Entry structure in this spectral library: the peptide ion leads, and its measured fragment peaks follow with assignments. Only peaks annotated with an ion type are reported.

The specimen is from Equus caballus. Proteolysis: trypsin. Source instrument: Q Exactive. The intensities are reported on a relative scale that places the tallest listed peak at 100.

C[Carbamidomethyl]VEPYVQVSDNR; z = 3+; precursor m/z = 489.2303
101.071 | 41 imm Q
102.055 | 8 imm E
112.087 | 7 imm R-NH3
133.043 | 22 a1
136.076 | 95 imm Y
158.092 | 11 y1-NH3
175.119 | 27 y1
200.139 | 7 int VQ-CO
209.092 | 10 int EP-H2O
227.102 | 7 int EP
228.134 | 11 int VQ
232.111 | 51 a2
233.128 | 19 int PY-CO
260.106 | 40 b2
261.123 | 20 int PY
272.135 | 23 y2-NH3
289.162 | 100 y2
350.672 | 7 y6-H2O++
389.149 | 42 b3
404.188 | 9 y3
474.195 | 8 y4-NH3
486.202 | 14 b4
491.221 | 56 y4
590.289 | 43 y5
649.263 | 17 b5
701.320 | 26 y6-NH3
718.348 | 22 y6
Confidence: near certain

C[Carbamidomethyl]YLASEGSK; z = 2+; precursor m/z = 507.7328
129.102 | 52 y1-H2O
130.086 | 19 y1-NH3
133.043 | 32 a1
136.076 | 50 imm Y
147.113 | 23 y1
234.145 | 19 y2
291.166 | 41 y3
296.106 | 100 a2
324.101 | 21 b2
578.278 | 33 y6
691.362 | 43 y7
Confidence: near certain

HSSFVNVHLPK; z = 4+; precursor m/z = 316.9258
110.072 | 76 imm H
120.081 | 100 imm F
129.102 | 35 y1-H2O
130.086 | 9 y1-NH3
147.113 | 16 y1
186.124 | 15 int VN-CO
207.088 | 20 b2-H2O
214.119 | 7 int VN
223.155 | 11 int HL-CO
225.098 | 27 b2
226.155 | 5 y2-H2O
237.135 | 6 int VH
244.165 | 21 y2
247.657 | 5 y4++
251.150 | 13 int HL
294.120 | 13 b3-H2O
312.130 | 14 b3
350.219 | 6 int VHL
351.177 | 11 int NVH
357.250 | 6 y3
431.203 | 4 a4
441.188 | 8 b4-H2O
459.199 | 6 b4
464.263 | 5 int NVHL
494.308 | 3 y4
Confidence: near certain

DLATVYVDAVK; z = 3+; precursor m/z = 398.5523
129.102 | 18 y1-H2O
130.086 | 16 y1-NH3
136.076 | 100 imm Y
145.097 | 5 int AT-CO
147.113 | 26 y1
155.082 | 5 int AT-H2O
159.077 | 7 int DA-CO
173.092 | 8 int AT
185.128 | 2 int LA
187.071 | 11 int DA
187.108 | 3 int VD-CO
201.123 | 60 a2
215.103 | 11 int VD
229.118 | 35 b2
235.144 | 10 int VY-CO
246.181 | 12 y2
263.139 | 5 int VY
272.161 | 2 a3
286.140 | 21 int VDA
300.155 | 12 b3
317.218 | 12 y3
378.166 | 7 int YVD
383.192 | 23 b4-H2O
385.207 | 2 int VDAV
401.202 | 7 b4
415.219 | 2 y4-NH3
432.245 | 25 y4
449.203 | 5 int YVDA
482.260 | 6 b5-H2O
531.314 | 17 y5
694.377 | 8 y6
793.451 | 2 y7
Confidence: near certain